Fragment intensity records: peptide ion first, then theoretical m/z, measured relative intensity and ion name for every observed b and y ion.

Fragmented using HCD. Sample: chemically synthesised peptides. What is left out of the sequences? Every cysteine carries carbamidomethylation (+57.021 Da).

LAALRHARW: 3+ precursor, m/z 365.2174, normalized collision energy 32
185.128 6 "b2"
205.097 2 "y1"
285.151 2 "y4²⁺"
361.198 1 "y2"
419.743 5 "y6²⁺"
432.235 5 "y3"
455.262 43 "y7²⁺"
490.780 100 "y8²⁺"
569.294 15 "y4"

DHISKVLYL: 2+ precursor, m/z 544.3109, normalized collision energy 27
132.102 12 "y1"
253.093 100 "b2"
295.165 51 "y2"
366.177 35 "b3"
397.232 11 "b7²⁺"
453.209 4 "b4"
478.764 36 "b8²⁺"
486.797 21 "y8²⁺"
581.304 10 "b5"
635.413 4 "y5"
680.373 21 "b6"
722.445 30 "y6"
793.457 35 "b7"
835.529 29 "y7"
956.520 8 "b8"

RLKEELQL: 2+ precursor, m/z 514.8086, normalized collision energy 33
132.102 28 "y1"
260.160 24 "y2"
270.192 21 "b2"
328.690 11 "b5²⁺"
385.232 40 "b6²⁺"
398.287 15 "b3"
449.261 30 "b7²⁺"
527.330 24 "b4"
656.373 97 "b5"
769.457 100 "b6"
897.515 22 "b7"

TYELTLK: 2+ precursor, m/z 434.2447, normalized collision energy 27
147.113 9 "y1"
260.197 10 "y2"
265.118 19 "b2"
361.245 12 "y3"
383.721 6 "y6²⁺"
394.161 3 "b3"
474.329 18 "y4"
507.245 2 "b4"
603.371 100 "y5"
766.435 33 "y6"